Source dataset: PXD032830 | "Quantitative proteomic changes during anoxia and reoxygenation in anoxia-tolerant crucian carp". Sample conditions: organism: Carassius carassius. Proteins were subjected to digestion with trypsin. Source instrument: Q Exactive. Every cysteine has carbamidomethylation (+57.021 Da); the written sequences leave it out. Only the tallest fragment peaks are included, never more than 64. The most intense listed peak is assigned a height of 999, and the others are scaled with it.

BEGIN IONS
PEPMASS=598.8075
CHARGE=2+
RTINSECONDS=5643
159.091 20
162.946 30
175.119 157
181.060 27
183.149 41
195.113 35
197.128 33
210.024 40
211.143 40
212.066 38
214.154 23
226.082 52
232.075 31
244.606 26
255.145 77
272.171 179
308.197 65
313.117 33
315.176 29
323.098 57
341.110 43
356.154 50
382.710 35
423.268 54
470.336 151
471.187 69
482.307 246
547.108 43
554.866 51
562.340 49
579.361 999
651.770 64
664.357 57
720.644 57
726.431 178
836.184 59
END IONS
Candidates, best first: {"[+42.0106]-AENNFPPLPR": "99%"}
Molecular formula: C54H81N15O16
Theoretical neutral mass: 1195.5986 Da
Intensity explained: 66%
Bond coverage: 5 of 9
Observed mass: 1195.600 Da
Peak annotations:
175.119 → y1+
183.149 → PL-CO internal
195.113 → PP internal
211.143 → PL internal
255.145 → y2-NH3+
272.171 → y2+
308.197 → PPL internal
471.187 → b4+
482.307 → y4+
562.340 → y5-NH3+
579.361 → y5+
726.431 → y6+